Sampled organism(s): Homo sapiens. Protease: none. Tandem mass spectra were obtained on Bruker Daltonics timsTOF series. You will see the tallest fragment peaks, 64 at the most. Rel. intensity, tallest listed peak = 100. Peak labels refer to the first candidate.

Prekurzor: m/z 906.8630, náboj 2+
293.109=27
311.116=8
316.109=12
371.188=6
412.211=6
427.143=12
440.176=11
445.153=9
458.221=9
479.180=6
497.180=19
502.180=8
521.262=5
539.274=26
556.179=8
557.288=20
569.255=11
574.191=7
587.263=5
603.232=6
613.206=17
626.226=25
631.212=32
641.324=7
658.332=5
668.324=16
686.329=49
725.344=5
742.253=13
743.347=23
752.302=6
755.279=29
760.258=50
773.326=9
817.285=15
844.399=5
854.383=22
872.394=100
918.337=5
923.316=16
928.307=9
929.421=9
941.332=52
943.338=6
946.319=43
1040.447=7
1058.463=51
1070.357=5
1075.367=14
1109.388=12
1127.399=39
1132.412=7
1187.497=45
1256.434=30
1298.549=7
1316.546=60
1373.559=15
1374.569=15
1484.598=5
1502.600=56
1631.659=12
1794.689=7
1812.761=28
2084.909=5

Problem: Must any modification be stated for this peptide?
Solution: No modifications to list.

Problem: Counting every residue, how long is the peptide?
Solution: It has 17 residues.

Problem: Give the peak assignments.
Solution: 311.116 is y2 +EY, 440.176 is y3 +E, 497.180 is y4 +G, 626.226 is y5 +E, 755.279 is y6 +E, 941.332 is y8 +GE, 1070.357 is y9 +E, 1127.399 is y10 +G, 1256.434 is y11 +E, 371.188 is b4, 458.221 is b5 +S, 557.288 is b6 +V, 686.329 is b7 +E, 743.347 is b8 +G, 872.394 is b9 +E, 929.421 is b10 +G, 1058.463 is b11 +E, 1187.497 is b12 +E, 1316.546 is b13 +E, 1373.559 is b14 +G, 1502.600 is b15 +E, 1631.659 is b16 +E, 293.109 is y2-18, 479.180 is y4-18, 923.316 is y8-18, 1109.388 is y10-18, 539.274 is b6-18, 668.324 is b7-18, 725.344 is b8-18, 854.383 is b9-18, 1040.447 is b11-18, 1298.549 is b13-18, 1484.598 is b15-18, 658.332 is a7, 844.399 is a9, 316.109 is int(EGE), 445.153 is int(EGEE), 1374.569 is b14 M+1

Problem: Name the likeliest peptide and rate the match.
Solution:
#1 VGVDSVEGEGEEEGEEY	99%

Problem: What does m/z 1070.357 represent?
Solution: m/z 1070.357 = y9; the last 9 residues (EGEEEGEEY), charge 1+.

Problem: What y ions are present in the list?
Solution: y2, y3, y4, y5, y6, y8, y9, y10 and y11.

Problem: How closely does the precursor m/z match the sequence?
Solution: The theoretical value, m/z 906.8683, yields a relative error of -5.9 ppm.

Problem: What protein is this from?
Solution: Tubulin alpha-1A chain (TUBA1A, Q71U36), residues 435 to 451; it is shared, with other genes numbering 1.